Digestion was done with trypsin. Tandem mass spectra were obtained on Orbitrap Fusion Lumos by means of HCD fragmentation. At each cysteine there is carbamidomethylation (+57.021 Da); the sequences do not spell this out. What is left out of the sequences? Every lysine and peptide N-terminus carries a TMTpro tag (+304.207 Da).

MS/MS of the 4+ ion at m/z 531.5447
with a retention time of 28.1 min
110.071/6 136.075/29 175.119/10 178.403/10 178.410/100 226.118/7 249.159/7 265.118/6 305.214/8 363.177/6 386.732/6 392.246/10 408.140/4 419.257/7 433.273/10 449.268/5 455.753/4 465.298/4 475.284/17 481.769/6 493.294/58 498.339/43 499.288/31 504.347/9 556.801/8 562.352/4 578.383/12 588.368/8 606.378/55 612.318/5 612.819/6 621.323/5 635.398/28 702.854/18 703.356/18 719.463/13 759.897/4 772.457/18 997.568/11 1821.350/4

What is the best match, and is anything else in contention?
STIIYEDPQHHPLLR
Posterior probability: 99%
Other candidates: none in contention

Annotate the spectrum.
{"b2": 493.29, "b3": 606.38, "y4": 498.34, "y8 2+": 499.29, "immonium Y": 136.08, "y5": 635.40, "y11 2+ iso1": 703.36, "y11 2+": 702.85, "y6": 772.46, "b2-H2O": 475.28, "b4": 719.46, "a3": 578.38, "y8": 997.57, "b1": 392.25, "y1": 175.12, "b3-H2O": 588.37, "tag ion": 305.21, "y9 2+": 556.80, "internal PQ": 226.12, "immonium H": 110.07, "y6 2+": 386.73, "internal PQH": 363.18, "y10-H2O 2+ iso1": 612.82, "y10 2+": 621.32, "y10-H2O 2+": 612.32, "a2": 465.30, "internal YED": 408.14}

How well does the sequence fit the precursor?
theoretical_mz=531.5447; error=+0.1 ppm.

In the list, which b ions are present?
b1, b2, b3 and b4.

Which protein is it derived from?
DDB1- and CUL4-associated factor 7 (DCAF7, P61962), residues 212 to 226.

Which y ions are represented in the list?
y1, y4, y5, y6, y8, y9, y10 and y11.